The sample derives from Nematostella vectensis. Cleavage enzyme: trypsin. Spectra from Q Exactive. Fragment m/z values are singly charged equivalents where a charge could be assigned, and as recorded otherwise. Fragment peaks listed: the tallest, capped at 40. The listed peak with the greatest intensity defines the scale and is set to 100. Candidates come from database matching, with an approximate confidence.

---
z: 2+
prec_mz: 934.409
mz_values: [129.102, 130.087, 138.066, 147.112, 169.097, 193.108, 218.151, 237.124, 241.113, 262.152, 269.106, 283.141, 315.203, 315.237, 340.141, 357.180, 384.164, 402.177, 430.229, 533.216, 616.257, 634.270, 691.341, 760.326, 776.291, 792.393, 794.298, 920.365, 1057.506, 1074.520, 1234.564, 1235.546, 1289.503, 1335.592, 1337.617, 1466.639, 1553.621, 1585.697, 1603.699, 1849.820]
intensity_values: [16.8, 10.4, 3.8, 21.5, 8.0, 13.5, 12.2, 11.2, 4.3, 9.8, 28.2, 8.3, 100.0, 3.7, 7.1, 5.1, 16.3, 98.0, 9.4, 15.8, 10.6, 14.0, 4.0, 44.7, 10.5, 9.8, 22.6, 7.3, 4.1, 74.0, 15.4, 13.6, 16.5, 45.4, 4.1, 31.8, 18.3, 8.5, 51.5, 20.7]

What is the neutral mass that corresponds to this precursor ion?
The value is 1866.803 Da, the product of (m/z − 1.00728) and 2.

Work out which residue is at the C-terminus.
The residue is lysine (K).

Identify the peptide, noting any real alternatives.
TYHMTC[Carbamidomethyl]PGQTNFDPAK, very high, 99%

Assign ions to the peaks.
y1 147.112 | y2 218.151 | y3 315.203 | y4 430.229 | y6 691.341 | y7 792.393 | y10 1074.520 | y11 1234.564 | y12 1335.592 | y13 1466.639 | y14 1603.699 | b3 402.177 | b4 533.216 | b5 634.270 | b6 794.298 | b13 1553.621 | y1-H2O 129.102 | y1-NH3 130.087 | y10-NH3 1057.506 | y14-H2O 1585.697 | b3-H2O 384.164 | b5-H2O 616.257 | b6-H2O 776.291 | a2 237.124 | PA internal 169.097 | HM-CO internal 241.113 | HM internal 269.106 | PGQ internal 283.141

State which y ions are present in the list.
y1, y2, y3, y4, y6, y7, y10, y11, y12, y13 and y14.

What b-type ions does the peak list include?
b3, b4, b5, b6 and b13.

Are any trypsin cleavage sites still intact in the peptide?
No site was missed.

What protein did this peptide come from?
Chitin-binding type-2 domain-containing protein (NEMVEDRAFT_v1g180912, A7RQV4), residues 124 to 139.